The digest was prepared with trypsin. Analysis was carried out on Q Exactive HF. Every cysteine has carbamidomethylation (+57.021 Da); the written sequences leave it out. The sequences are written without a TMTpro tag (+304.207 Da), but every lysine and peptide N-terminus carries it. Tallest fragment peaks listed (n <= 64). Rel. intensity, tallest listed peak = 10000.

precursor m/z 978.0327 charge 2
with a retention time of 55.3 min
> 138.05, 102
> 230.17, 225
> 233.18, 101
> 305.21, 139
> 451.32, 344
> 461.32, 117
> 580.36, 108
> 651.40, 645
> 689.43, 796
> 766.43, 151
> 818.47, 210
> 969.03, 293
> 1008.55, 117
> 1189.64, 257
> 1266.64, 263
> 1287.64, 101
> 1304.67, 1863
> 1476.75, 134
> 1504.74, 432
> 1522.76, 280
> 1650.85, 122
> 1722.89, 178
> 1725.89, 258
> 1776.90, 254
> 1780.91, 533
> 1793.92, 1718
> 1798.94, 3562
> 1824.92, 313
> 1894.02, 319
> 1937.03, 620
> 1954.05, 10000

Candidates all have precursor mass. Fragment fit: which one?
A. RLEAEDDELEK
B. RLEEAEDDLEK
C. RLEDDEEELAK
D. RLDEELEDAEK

Option: D; peptide: RLDEELEDAEK.

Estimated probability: 0.99
Labelled peaks: 451.32 is y1 | 580.36 is y2 | 651.40 is y3 | 766.43 is y4 | 1008.55 is y6 | 1266.64 is y8 | 461.32 is b1 | 689.43 is b3 | 818.47 is b4 | 1189.64 is b7 | 1304.67 is b8 | 1504.74 is b10 | 1476.75 is y10-H2O | 1287.64 is b8-NH3 | 969.03 is prec-H2O(2+) | 305.21 is tag ion